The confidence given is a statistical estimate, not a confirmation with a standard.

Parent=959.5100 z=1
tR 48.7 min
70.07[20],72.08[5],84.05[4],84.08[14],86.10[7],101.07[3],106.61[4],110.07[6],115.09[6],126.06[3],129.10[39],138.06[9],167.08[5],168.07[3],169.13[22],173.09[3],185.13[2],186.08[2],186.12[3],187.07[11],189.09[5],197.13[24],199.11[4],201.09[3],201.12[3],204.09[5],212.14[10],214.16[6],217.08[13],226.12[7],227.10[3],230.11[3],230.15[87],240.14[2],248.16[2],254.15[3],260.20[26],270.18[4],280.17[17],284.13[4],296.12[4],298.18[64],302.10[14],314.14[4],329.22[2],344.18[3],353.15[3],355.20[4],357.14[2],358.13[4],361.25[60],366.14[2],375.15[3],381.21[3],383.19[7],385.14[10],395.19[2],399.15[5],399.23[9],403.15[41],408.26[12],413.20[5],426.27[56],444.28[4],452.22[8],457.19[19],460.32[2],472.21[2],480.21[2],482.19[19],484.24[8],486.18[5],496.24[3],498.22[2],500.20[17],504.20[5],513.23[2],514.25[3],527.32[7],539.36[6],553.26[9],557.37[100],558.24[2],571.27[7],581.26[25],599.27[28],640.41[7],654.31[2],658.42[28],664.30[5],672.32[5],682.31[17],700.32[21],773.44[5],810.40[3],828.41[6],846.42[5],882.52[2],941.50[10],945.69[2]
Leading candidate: GEDTPVTKL, probability 99%
PTMs: none; Formula: C41H70N10O16; Monoisotopic mass: 958.4971 Da; Mass error: +5.8 ppm; Explained intensity: 76%; Bonds covered: 7 of 8; From protein: DENN domain-containing protein 5A (DENND5A, Q6IQ26); Position in protein: 180-188; Species: Homo sapiens; Precursor neutral mass: 958.503 Da; Order not shown by the fragments: G1-E2
Peaks accounted for:
260.20: y2
361.25: y3
460.32: y4
557.37: y5
658.42: y6
773.44: y7
187.07: b2
302.10: b3
403.15: b4
500.20: b5
599.27: b6
700.32: b7
828.41: b8
539.36: y5-H2O
640.41: y6-H2O
385.14: b4-H2O
482.19: b5-H2O
581.26: b6-H2O
682.31: b7-H2O
810.40: b8-H2O
375.15: a4
472.21: a5
571.27: a6
672.32: a7
941.50: precursor-H2O
169.13: internal PV-CO
189.09: internal DT-CO
197.13: internal PV
199.11: internal TP
201.12: internal VT
212.14: internal TK-H2O
217.08: internal DT
230.15: internal TK
280.17: internal TPV-H2O
296.12: internal DTP-H2O
298.18: internal TPV
314.14: internal DTP
329.22: internal VTK
399.23: internal TPVT
413.20: internal DTPV
426.27: internal PVTK
70.07: imm(P)
72.08: imm(V)
84.05: imm(E-H2O)
84.08: imm(K-NH3)
86.10: imm(L/I)

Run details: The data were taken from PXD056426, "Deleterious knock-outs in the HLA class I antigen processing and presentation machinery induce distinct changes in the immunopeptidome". The biological source of the sample is Homo sapiens. Experimental condition: strain: HAP1; material: cultured cells; extract: HLA class I immunopeptides (W6/32 immunoprecipitation). A protease was not used on the sample before the peptides were measured. Fragmentation by HCD; spectra measured on Q Exactive HF.